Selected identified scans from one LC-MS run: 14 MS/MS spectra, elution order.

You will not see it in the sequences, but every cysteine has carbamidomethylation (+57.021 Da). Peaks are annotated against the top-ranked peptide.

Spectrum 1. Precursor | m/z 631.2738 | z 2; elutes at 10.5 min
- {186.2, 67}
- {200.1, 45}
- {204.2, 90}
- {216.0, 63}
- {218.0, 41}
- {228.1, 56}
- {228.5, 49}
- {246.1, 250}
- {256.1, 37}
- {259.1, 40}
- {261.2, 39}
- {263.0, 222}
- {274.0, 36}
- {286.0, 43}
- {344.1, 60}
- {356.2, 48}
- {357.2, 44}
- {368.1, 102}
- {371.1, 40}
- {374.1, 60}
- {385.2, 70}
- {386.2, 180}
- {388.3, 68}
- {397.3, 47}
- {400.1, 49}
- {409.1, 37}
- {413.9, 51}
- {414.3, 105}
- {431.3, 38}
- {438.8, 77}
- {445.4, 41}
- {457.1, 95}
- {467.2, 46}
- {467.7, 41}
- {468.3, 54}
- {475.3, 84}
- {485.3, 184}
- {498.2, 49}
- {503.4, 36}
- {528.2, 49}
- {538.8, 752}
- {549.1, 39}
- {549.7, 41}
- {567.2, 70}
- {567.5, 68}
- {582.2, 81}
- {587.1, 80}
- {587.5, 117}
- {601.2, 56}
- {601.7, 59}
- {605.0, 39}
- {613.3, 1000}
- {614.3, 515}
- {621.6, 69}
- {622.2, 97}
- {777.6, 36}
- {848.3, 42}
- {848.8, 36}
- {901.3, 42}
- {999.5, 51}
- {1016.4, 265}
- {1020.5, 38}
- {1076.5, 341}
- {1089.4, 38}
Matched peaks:
246.1: y2 +AR
848.3: y8
1076.5: y10 +PM
538.8: y10²⁺
186.2: b2 +GK
414.3: b4 +PM
485.3: b5 +A
901.3: b9
1016.4: b10 +D
344.1: y3-NH3
397.3: b4-NH3
467.2: b5-H2O
468.3: b5-NH3
999.5: b10-NH3
386.2: a4
457.1: a5
622.2: p-H2O²⁺
Rank 1: GKPMAGDEDDAR - firm, 99%
Monoisotopic mass: 1260.5405 Da
Cleavages seen: 5 of 11
Species: Prymnesium parvum
Order not fixed by the main ion series: G1-K2, P3-M4, G6-D9, A11-R12

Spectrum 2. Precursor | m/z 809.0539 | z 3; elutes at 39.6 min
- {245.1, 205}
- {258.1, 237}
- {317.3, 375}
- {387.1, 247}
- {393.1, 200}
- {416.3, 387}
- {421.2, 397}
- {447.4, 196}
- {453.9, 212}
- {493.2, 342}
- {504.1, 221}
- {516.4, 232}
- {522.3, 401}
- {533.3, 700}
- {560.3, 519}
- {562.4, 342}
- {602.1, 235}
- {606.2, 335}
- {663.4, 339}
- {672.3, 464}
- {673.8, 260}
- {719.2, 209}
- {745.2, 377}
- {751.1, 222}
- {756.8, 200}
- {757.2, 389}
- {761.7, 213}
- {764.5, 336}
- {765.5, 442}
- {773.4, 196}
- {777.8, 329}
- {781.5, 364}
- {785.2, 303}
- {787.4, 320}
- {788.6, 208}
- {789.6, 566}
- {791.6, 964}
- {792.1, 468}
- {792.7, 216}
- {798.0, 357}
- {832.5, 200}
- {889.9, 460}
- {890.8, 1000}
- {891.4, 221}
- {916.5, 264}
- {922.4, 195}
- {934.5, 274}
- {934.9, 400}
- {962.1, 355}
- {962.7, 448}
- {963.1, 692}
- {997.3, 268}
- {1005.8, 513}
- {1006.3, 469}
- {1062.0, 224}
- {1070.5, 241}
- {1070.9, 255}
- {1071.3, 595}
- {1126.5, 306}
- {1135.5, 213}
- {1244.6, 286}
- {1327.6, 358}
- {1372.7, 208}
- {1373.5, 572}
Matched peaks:
258.1: y5²⁺
672.3: y7 +SA
889.9: y19²⁺
962.1: y21²⁺ +GS
1005.8: y22²⁺ +S
416.3: b4
560.3: b6 +SG
832.5: y18-H2O²⁺
756.8: y16²⁺ or y24³⁺
Rank 1: GTQESGSPAVTSHSPATSASAGNVPK - good, 90%
Monoisotopic mass: 2424.1517 Da
Cleavages seen: 6 of 25
Species: Prymnesium parvum
Order not fixed by the main ion series: G1-E4, P8-A19, S20-A21, G22-K26

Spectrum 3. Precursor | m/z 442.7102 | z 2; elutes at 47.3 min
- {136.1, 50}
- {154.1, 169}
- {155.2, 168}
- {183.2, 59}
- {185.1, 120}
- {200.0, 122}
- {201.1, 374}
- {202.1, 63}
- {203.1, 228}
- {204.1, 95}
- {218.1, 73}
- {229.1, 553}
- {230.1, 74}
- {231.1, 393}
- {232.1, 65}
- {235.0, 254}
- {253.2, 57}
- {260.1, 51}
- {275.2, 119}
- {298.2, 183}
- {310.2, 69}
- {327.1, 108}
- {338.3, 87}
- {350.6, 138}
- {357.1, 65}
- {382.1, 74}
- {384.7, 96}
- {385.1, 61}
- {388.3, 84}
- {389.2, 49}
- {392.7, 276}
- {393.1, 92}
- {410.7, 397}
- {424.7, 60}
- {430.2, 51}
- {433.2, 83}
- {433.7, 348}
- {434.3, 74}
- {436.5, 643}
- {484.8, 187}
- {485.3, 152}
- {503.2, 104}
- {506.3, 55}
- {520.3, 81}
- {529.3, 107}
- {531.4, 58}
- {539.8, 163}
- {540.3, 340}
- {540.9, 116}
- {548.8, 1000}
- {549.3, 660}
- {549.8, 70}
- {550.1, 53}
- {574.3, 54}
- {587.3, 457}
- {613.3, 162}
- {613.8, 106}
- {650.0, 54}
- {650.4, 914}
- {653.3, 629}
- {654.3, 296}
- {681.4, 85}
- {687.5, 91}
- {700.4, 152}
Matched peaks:
275.2: y3 +AGK
388.3: y4 +I
503.2: y5 +D
650.4: y6 +F
235.0: b2 +SM[Oxidation]
382.1: b3 +F
681.4: b6 +DIA
485.3: y5-H2O
433.7: p-H2O²⁺
Rank 1: SM[Oxidation]FDIAGK - good, 90%
Monoisotopic mass: 883.4110 Da
Cleavages seen: 5 of 7
Species: Prymnesium parvum
Order not fixed by the main ion series: S1-M2, G7-K8

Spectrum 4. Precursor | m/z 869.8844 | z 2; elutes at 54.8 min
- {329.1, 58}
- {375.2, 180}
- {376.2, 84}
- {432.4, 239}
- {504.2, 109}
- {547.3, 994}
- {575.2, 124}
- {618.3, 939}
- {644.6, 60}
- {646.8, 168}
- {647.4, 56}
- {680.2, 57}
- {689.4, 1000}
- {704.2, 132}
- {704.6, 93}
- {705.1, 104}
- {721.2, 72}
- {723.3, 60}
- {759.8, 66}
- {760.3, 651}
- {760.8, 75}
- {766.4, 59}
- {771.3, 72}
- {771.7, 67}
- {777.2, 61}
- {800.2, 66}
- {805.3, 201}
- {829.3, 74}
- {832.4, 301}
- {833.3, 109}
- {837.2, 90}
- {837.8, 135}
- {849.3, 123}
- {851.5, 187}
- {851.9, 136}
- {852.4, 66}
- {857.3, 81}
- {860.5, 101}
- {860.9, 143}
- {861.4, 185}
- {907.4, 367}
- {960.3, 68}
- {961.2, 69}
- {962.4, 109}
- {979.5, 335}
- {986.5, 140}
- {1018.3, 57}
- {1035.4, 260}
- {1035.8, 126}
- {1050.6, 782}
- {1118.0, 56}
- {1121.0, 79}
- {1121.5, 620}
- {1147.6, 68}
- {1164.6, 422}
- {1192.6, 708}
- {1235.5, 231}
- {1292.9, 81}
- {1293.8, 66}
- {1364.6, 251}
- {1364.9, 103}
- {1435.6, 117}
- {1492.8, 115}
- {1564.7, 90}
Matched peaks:
432.4: y3 +QER
547.3: y4 +D
618.3: y5 +A
689.4: y6 +A
760.3: y7 +A
907.4: y8 +F
1035.4: y9 +Q
1164.6: y10 +E
1235.5: y11 +A
1364.6: y12 +E
1492.8: y13 +Q
375.2: b3 +M[Oxidation]VQ
504.2: b4 +E
575.2: b5 +A
704.2: b6 +E
832.4: b7 +Q
979.5: b8 +F
1050.6: b9 +A
1121.5: b10 +A
1192.6: b11 +A
1435.6: b13 +DQ
1564.7: b14 +E
1147.6: y10-NH3
962.4: b8-NH3
860.9: p-H2O²⁺
833.3: b7 iso1
Rank 1: M[Oxidation]VQEAEQFAAADQER - firm, 99%
Monoisotopic mass: 1737.7628 Da
Cleavages seen: 13 of 14
Species: Prymnesium parvum
Order not fixed by the main ion series: M1-V2

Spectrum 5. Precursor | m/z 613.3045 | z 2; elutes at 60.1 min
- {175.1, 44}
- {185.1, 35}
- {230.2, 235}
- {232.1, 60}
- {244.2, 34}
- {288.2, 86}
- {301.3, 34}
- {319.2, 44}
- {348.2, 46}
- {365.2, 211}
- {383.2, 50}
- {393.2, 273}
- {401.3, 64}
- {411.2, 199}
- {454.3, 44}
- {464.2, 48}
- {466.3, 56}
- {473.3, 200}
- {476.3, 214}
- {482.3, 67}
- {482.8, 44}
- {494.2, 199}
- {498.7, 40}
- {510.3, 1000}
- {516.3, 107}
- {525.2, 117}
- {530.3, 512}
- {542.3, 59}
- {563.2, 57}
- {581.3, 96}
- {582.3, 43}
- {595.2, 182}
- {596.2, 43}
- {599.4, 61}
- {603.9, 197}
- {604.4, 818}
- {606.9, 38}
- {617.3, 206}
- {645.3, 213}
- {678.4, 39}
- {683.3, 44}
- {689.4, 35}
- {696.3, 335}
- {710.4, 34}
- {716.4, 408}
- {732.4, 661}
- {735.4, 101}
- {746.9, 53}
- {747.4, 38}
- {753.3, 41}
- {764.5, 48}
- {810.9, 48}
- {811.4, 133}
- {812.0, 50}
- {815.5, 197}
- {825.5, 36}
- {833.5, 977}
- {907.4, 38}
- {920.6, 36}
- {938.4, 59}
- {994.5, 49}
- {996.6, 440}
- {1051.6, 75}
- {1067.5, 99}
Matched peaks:
175.1: y1 +R
288.2: y2 +I
401.3: y3 +L
516.3: y4 +D
645.3: y5 +E
732.4: y6 +S
833.5: y7 +T
996.6: y8 +Y
1067.5: y9 +A
230.2: b3 +TGA
393.2: b4 +Y
494.2: b5 +T
581.3: b6 +S
710.4: b7 +E
825.5: b8 +D
938.4: b9 +L
1051.6: b10 +I
383.2: y3-H2O
815.5: y7-H2O
525.2: y9-H2O²⁺
476.3: b5-H2O
563.2: b6-H2O
365.2: a4
466.3: a5
604.4: p-H2O²⁺
582.3: b6 iso1
Rank 1: TGAYTSEDLIR - firm, 99%
Monoisotopic mass: 1224.5986 Da
Cleavages seen: 9 of 10
Species: Prymnesium parvum
Order not fixed by the main ion series: T1-G2

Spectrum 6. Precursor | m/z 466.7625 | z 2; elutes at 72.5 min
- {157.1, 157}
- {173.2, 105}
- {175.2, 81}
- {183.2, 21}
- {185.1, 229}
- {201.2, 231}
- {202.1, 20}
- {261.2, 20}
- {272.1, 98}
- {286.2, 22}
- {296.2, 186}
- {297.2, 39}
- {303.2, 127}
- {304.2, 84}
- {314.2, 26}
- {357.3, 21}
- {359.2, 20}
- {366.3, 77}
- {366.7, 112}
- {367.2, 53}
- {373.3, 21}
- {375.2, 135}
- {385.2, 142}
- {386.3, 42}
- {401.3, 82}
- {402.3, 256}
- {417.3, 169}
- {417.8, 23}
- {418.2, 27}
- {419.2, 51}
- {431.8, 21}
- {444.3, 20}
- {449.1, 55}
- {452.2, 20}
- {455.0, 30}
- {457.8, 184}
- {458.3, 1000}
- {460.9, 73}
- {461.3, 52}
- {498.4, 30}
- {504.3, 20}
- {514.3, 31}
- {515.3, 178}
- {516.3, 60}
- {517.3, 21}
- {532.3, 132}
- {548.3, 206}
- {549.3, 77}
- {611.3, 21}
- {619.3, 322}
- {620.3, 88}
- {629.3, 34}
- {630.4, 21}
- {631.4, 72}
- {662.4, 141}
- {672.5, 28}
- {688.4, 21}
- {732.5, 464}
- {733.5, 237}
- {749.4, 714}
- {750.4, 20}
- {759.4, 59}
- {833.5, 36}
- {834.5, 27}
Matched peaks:
175.2: y1 +R
304.2: y2 +E
417.3: y3 +L
548.3: y4 +M
619.3: y5 +A
732.5: y6 +I
366.7: y6²⁺
833.5: y7 +T
201.2: b2 +VT
314.2: b3 +I
385.2: b4 +A
516.3: b5 +M
629.3: b6 +L
157.1: y1-H2O
183.2: b2-H2O
296.2: b3-H2O
498.4: b5-H2O
611.3: b6-H2O
173.2: a2
357.3: a4
457.8: p-H2O²⁺
386.3: b4 iso1
517.3: b5 iso1
549.3: y4 iso1
620.3: y5 iso1
733.5: y6 iso1
Rank 1: VTIAMLER - firm, 99%
Monoisotopic mass: 931.5161 Da
Cleavages seen: 7 of 7
Species: Prymnesium parvum
Order not fixed by the main ion series: none

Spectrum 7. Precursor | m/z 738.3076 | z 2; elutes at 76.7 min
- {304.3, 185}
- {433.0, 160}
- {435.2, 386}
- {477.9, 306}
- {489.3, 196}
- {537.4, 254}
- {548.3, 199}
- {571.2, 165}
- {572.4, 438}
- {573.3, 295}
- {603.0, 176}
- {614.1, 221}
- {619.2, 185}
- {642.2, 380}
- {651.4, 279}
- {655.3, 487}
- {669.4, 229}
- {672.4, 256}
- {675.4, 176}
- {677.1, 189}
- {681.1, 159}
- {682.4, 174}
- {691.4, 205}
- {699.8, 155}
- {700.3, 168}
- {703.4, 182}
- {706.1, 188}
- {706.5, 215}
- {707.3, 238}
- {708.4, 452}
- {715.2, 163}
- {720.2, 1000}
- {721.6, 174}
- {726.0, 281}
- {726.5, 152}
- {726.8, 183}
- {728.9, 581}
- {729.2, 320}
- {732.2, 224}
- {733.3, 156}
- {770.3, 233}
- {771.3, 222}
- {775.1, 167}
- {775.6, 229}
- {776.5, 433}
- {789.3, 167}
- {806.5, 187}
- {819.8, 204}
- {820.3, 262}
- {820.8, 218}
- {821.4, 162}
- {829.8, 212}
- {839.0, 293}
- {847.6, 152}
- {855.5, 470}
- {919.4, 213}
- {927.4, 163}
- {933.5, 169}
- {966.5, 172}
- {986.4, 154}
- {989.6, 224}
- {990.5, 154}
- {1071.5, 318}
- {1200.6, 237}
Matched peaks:
304.3: y2 +ER
435.2: y3 +M
548.3: y4 +I
708.4: y5 +C
855.5: y6 +F
1071.5: y8 +DT
1200.6: y9 +E
651.4: y10²⁺ +T
691.4: y5-NH3
728.9: p-H2O²⁺
Rank 1: SSTEDTFCIMER - firm, 99%
Monoisotopic mass: 1474.6068 Da
Cleavages seen: 8 of 11
Species: Prymnesium parvum
Order not fixed by the main ion series: D5-T6, E11-R12

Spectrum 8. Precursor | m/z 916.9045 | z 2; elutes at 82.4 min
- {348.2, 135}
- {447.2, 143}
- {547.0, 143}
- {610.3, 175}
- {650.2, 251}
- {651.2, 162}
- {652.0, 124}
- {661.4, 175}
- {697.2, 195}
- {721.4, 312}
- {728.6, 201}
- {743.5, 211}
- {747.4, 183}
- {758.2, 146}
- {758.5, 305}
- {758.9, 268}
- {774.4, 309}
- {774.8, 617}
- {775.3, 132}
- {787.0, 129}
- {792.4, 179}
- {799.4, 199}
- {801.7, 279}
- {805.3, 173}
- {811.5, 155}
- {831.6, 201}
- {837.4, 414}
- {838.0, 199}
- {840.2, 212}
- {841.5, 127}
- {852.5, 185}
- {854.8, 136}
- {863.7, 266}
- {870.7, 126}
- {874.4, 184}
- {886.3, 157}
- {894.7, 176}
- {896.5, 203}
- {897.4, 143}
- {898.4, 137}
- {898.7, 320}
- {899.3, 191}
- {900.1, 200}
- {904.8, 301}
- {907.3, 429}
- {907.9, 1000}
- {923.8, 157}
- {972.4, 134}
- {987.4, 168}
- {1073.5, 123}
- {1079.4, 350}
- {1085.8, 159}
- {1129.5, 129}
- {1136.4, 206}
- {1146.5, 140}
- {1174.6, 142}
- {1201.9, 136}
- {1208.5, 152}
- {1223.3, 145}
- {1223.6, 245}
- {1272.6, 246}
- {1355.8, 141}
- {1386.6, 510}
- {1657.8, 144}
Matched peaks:
747.4: y7
907.3: y8 +C
1136.4: y10 +DN
1223.6: y11 +S
1386.6: y12 +Y
743.5: y13²⁺ +V
348.2: b3 +AEF
447.2: b4 +V
610.3: b5 +Y
697.2: b6 +S
1272.6: b11
907.9: p-H2O²⁺
Rank 1: AEFVYSDNCSVLDTGR - good, 90%
Monoisotopic mass: 1831.8047 Da
Cleavages seen: 7 of 15
Species: Prymnesium parvum
Order not fixed by the main ion series: A1-F3, D7-N8, S10-V11, L12-R16

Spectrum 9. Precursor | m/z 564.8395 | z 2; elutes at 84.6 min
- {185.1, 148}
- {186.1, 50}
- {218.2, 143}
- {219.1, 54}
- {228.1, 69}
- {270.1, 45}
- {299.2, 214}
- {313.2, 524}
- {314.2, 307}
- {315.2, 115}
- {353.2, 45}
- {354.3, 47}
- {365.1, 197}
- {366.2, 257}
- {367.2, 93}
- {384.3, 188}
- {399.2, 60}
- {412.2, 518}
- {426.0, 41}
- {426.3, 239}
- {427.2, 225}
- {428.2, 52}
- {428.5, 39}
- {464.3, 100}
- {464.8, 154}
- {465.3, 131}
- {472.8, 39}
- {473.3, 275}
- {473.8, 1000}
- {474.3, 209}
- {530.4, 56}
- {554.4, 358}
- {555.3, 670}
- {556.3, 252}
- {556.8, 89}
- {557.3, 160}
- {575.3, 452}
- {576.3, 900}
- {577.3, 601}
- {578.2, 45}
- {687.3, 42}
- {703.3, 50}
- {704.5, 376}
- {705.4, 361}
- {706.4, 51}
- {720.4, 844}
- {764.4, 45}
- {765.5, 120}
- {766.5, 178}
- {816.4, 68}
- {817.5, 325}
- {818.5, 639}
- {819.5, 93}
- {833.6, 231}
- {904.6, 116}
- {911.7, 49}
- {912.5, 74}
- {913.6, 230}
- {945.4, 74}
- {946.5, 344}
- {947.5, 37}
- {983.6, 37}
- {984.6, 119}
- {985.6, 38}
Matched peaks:
218.2: y2 +AK
365.1: y3 +F
575.3: y5 +PI
703.3: y6 +Q
816.4: y7 +L
472.8: y8²⁺ +Q
185.1: b2 +AI
313.2: b3 +Q
426.3: b4 +L
554.4: b5 +Q
764.4: b7 +PI
911.7: b8 +F
Rank 1: AIQLQPIFAK - good, 90%
Monoisotopic mass: 1127.6703 Da
Cleavages seen: 6 of 9
Species: Prymnesium parvum
Order not fixed by the main ion series: A1-I2, P6-I7, A9-K10

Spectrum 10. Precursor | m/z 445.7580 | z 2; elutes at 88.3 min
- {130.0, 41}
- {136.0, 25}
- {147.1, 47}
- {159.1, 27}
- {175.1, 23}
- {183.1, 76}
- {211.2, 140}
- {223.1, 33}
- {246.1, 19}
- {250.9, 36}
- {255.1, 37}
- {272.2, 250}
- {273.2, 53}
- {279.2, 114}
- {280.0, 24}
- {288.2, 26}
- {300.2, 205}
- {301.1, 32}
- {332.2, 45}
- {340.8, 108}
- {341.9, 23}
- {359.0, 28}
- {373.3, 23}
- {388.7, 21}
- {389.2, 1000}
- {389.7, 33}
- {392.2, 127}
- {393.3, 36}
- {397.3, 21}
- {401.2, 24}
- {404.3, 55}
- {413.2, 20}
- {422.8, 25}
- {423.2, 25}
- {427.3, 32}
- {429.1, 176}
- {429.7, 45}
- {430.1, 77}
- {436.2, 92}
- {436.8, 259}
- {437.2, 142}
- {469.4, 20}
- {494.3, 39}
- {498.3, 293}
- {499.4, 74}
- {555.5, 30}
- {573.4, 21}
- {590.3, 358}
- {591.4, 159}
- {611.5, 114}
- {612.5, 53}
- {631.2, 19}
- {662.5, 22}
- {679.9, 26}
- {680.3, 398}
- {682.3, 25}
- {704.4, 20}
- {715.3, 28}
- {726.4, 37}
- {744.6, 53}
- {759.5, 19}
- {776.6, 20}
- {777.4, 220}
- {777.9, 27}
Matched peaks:
147.1: y1 +K
246.1: y2 +V
494.3: y4 +TF
680.3: y5 +W
340.8: y5²⁺
777.4: y6 +P
389.2: y6²⁺
211.2: b2 +LP
397.3: b3 +W
498.3: b4 +T
744.6: b6 +FV
662.5: y5-H2O
759.5: y6-H2O
726.4: b6-H2O
183.1: a2
436.8: p-H2O²⁺
159.1: imm(W)
499.4: b4 iso1
Rank 1: LPWTFVK - firm, 99%
Monoisotopic mass: 889.5062 Da
Cleavages seen: 6 of 6
Species: Prymnesium parvum
Order not fixed by the main ion series: none

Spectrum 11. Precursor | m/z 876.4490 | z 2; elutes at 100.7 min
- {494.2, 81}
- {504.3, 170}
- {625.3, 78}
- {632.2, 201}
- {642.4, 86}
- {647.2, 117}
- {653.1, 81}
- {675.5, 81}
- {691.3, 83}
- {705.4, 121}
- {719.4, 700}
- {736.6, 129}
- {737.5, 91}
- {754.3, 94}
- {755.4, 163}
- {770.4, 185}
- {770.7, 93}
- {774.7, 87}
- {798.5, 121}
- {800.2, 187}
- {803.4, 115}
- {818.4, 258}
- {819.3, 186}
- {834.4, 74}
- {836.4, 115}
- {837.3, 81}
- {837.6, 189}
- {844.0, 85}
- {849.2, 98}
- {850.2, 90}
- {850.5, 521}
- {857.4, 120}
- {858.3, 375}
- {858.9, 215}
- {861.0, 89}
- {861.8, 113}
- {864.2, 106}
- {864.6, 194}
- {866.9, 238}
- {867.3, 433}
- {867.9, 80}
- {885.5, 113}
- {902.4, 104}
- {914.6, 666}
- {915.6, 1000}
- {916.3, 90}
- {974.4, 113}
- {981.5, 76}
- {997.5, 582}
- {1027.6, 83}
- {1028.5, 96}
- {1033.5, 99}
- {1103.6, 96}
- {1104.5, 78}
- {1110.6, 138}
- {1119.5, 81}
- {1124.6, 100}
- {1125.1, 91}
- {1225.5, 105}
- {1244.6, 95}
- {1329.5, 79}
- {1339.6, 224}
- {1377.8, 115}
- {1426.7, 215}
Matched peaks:
504.3: y4
632.2: y5 +Q
719.4: y6 +S
850.5: y7 +M
997.5: y8 +F
1110.6: y9 +L
1225.5: y10 +D
1339.6: y11 +N
1426.7: y12 +S
770.4: y13²⁺ +I
642.4: b6
755.4: b7 +L
902.4: b8 +F
1033.5: b9 +M
1377.8: b12 +SQE
625.3: b6-NH3
885.5: b8-NH3
1103.6: b10-NH3
867.3: p-H2O²⁺
1104.5: b10-NH3 iso1
Rank 1: VLISNDLFMSQESIR - firm, 99%
Monoisotopic mass: 1750.8924 Da
Cleavages seen: 11 of 14
Species: Prymnesium parvum
Order not fixed by the main ion series: V1-L2, S13-R15

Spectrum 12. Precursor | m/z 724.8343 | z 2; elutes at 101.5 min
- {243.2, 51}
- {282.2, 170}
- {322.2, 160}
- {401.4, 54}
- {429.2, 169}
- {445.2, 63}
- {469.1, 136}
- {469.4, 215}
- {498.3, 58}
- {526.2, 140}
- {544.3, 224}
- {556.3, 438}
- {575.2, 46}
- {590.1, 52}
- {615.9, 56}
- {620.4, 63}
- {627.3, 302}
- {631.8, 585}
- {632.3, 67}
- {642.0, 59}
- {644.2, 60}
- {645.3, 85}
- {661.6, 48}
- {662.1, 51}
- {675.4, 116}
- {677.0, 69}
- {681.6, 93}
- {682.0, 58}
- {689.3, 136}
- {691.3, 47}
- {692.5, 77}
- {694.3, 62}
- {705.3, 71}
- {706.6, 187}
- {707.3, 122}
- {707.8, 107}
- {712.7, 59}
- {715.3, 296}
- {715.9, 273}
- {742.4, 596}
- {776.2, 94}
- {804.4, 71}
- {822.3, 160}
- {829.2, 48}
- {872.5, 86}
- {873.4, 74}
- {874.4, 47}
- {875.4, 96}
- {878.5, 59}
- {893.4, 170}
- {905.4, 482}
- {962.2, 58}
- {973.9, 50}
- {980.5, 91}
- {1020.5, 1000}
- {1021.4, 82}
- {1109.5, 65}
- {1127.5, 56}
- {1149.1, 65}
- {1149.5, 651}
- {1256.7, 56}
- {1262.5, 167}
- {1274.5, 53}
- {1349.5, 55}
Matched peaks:
322.2: y2 +FR
469.4: y3 +F
556.3: y4 +S
627.3: y5 +A
742.4: y6 +D
905.4: y7 +Y
1020.5: y8 +D
1149.5: y9 +E
575.2: y9²⁺
1262.5: y10 +I
631.8: y10²⁺
1349.5: y11 +S
675.4: y11²⁺
429.2: b4
544.3: b5 +D
707.3: b6 +Y
822.3: b7 +D
893.4: b8 +A
980.5: b9 +S
1127.5: b10 +F
1274.5: b11 +F
282.2: b3-H2O
526.2: b5-H2O
689.3: b6-H2O
804.4: b7-H2O
875.4: b8-H2O
1109.5: b10-H2O
1256.7: b11-H2O
715.9: p-H2O²⁺
1021.4: y8 iso1
Rank 1: VSIEDYDASFFR - firm, 99%
Monoisotopic mass: 1447.6620 Da
Cleavages seen: 11 of 11
Species: Prymnesium parvum
Order not fixed by the main ion series: none

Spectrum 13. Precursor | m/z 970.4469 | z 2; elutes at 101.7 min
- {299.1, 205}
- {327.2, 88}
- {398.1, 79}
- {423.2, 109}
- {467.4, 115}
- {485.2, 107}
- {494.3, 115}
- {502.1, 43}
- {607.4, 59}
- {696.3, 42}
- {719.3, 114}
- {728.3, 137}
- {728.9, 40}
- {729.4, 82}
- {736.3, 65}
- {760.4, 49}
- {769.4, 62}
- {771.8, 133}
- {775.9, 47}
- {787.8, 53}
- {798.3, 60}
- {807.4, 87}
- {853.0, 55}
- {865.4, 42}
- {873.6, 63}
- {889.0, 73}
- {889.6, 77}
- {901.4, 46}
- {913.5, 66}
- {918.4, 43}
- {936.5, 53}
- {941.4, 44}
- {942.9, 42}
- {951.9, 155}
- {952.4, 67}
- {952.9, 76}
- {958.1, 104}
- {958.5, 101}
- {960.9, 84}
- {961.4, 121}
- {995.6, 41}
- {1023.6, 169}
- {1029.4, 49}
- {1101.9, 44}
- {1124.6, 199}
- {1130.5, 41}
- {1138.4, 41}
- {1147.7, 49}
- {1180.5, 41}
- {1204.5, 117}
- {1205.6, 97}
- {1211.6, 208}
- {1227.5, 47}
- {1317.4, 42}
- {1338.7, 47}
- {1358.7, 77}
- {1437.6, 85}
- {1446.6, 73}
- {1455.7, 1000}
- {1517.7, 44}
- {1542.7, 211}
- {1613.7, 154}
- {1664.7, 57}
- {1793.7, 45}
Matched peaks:
423.2: y3 +FEK
494.3: y4 +A
607.4: y5 +L
736.3: y6 +E
865.4: y7 +E
936.5: y8 +A
1023.6: y9 +S
1124.6: y10 +T
1211.6: y11 +S
1358.7: y12 +F
1455.7: y13 +P
728.3: y13²⁺
1542.7: y14 +S
771.8: y14²⁺
1613.7: y15 +A
807.4: y15²⁺
889.0: y16²⁺ +Y
327.2: b2 +YY
398.1: b3 +A
485.2: b4 +S
1204.5: b11
1446.6: b13 +EL
1517.7: b14 +A
1664.7: b15 +F
1793.7: b16 +E
918.4: y8-H2O
1437.6: y13-H2O
798.3: b7-H2O
299.1: a2
719.3: y6-NH3 or y13-H2O²⁺
961.4: p-H2O²⁺
1205.6: b11 iso1
Rank 1: YYASPFSTSAEELAFEK - firm, 99%
Monoisotopic mass: 1938.8887 Da
Cleavages seen: 16 of 16
Species: Prymnesium parvum
Order not fixed by the main ion series: none

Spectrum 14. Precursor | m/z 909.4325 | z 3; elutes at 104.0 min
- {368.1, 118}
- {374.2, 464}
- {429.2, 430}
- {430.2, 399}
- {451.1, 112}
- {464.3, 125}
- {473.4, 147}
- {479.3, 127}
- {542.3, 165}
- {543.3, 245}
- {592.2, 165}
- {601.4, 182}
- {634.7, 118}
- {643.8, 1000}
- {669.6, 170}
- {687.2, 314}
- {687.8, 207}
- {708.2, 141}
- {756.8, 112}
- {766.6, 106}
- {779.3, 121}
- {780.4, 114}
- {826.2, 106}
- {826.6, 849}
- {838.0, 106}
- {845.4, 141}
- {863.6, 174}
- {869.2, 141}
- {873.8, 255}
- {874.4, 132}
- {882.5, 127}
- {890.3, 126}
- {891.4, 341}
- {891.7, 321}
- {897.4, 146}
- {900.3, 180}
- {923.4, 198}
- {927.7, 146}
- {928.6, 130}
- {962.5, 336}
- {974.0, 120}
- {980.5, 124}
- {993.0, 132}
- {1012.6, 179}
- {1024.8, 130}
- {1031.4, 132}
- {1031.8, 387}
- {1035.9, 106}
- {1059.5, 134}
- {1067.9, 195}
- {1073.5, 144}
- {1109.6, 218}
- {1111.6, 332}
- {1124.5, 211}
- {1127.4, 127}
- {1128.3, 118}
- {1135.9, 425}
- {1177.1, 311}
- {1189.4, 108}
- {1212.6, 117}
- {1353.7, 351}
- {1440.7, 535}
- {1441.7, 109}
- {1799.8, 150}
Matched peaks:
374.2: y3 +AQR
473.4: y4 +V
601.4: y5 +Q
826.6: y7 +PQ
464.3: y8²⁺ +T
643.8: y11²⁺ +PDM[Oxidation]
687.2: y12²⁺ +S
873.8: y15²⁺ +EDE
923.4: y16²⁺ +V
974.0: y17²⁺ +T
1024.8: y18²⁺ +T
1067.9: y19²⁺ +S
1124.5: y20²⁺ +L
479.3: b4
980.5: b9
1109.6: b10 +E
1353.7: b12 +DE
1440.7: b13 +S
1799.8: b16 +PDM[Oxidation]
900.3: b16²⁺
1127.4: b20²⁺
1177.1: b21²⁺ +V
1212.6: b22²⁺ +A
962.5: b9-H2O
891.4: b16-H2O²⁺
1441.7: b13 iso1
Rank 1: FLAFLSTTVEDESPDM[Oxidation]TPQQVAQR - firm, 99%
Monoisotopic mass: 2725.2905 Da
Cleavages seen: 15 of 23
Species: Prymnesium parvum
Order not fixed by the main ion series: F1-F4, D11-E12, P14-M16, P18-Q19, Q23-R24

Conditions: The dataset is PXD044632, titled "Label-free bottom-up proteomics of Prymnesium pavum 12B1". Sample organism: Prymnesium parvum. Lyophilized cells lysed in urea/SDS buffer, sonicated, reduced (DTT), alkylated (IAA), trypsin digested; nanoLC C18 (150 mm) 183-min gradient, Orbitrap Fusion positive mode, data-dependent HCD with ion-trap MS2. Experimental condition: strain: 12B1; material: lyophilized cell pellet; extract: tryptic peptides (urea/SDS lysate). The proteins were cleaved with trypsin. MS/MS on Orbitrap Fusion, fragmentation by CID. Low-resolution MS/MS; allow 0.5 m/z on fragment masses.